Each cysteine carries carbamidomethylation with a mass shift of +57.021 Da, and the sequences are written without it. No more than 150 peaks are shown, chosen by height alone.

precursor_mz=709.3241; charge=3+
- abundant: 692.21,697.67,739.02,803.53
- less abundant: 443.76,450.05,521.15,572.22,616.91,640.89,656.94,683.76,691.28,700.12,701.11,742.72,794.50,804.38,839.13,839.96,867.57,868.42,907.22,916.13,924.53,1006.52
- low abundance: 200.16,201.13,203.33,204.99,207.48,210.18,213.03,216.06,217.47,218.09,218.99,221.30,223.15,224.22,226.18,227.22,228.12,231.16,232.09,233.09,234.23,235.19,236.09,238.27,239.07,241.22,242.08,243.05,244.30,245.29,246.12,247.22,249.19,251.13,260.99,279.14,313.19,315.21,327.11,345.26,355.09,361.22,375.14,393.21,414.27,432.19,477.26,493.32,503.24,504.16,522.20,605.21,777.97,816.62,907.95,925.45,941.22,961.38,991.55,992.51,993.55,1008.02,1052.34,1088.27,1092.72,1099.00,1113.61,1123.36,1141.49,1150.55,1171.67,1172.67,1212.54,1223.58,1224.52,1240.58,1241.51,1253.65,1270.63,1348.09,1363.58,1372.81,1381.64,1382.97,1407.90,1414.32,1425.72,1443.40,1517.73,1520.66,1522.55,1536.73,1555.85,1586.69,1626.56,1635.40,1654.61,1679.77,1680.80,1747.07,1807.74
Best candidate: S(fo)YNGAEYNDVVGKEPNWR
Confidence in the match: 50%
Runners-up: (fo)-SYNGAEYNDVVGKEPNWR 40%
Measured neutral mass: 2124.950 Da
Annotated peaks under the best match: 361.22 = y2; 572.22 = y4; 701.11 = y5; 443.76 = y7 2+; 656.94 = y11 2+; 739.02 = y12 2+; 803.53 = y13 2+; 839.13 = y14 2+; 867.57 = y15 2+; 924.53 = y16 2+; 616.91 = y16 3+; 279.14 = b2; 393.21 = b3; 450.05 = b4; 521.15 = b5; 1141.49 = b10; 1240.58 = b11; 777.97 = b14 2+; 794.50 = y13-H2O 2+; 375.14 = b3-H2O; 432.19 = b4-H2O; 503.24 = b5-H2O; 504.16 = b5-NH3

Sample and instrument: The sample was taken from Arabidopsis thaliana. Proteins were subjected to digestion with trypsin. Mass spectrometer: LTQ Orbitrap Velos. Low-resolution MS/MS; allow 0.5 m/z on fragment masses.